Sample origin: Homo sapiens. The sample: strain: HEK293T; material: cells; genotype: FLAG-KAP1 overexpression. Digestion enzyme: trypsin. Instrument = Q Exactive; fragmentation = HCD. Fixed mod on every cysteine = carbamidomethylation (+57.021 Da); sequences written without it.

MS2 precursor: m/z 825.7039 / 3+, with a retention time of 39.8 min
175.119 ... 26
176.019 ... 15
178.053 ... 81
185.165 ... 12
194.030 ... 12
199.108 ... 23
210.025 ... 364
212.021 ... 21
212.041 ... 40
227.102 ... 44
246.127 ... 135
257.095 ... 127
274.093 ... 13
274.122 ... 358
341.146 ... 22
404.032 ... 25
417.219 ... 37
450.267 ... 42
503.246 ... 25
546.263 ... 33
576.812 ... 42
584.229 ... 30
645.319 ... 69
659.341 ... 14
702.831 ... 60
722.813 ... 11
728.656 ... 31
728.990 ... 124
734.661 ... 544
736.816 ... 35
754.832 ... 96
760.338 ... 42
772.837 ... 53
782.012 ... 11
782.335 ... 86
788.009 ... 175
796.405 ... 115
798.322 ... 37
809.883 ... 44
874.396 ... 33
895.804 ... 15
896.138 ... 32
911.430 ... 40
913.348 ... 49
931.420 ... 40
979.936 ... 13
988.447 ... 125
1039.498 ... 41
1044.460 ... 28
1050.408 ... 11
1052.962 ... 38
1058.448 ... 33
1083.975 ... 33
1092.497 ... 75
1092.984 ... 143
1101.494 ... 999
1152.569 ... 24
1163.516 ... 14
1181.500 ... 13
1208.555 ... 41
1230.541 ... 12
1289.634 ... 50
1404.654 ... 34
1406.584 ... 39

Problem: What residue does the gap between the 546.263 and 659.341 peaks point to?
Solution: Subtraction gives 113.078, which matches the residue mass of leucine or isoleucine (L/I) (113.084).

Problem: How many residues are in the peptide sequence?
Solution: Peptide length = 20 residues.

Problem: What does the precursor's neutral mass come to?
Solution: 2474.090 Da [(m/z − 1.00728) × 3].

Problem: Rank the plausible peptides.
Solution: ICPENNEVDDHLQDHLENQR
Estimated confidence: 0.99

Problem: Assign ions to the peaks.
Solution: [(175.119, "y_1"), (199.108, "internal PE-CO"), (227.102, "internal PE"), (246.127, "a_2"), (274.122, "b_2"), (341.146, "internal PEN"), (417.219, "y_3"), (546.263, "y_4"), (584.229, "internal PENNE"), (645.319, "y_10++"), (659.341, "y_5"), (702.831, "y_11++"), (734.661, "y_18+++"), (760.338, "y_12++"), (788.009, "y_19+++"), (796.405, "y_6"), (809.883, "y_13++"), (874.396, "y_14++"), (911.430, "y_7"), (931.420, "y_15++"), (979.936, "y_16-NH3++"), (988.447, "y_16++"), (1039.498, "y_8"), (1044.460, "y_17-NH3++"), (1052.962, "y_17++"), (1092.497, "y_18-H2O++"), (1092.984, "y_18-NH3++"), (1101.494, "y_18++"), (1152.569, "y_9"), (1181.500, "y_19++"), (1289.634, "y_10"), (1404.654, "y_11")]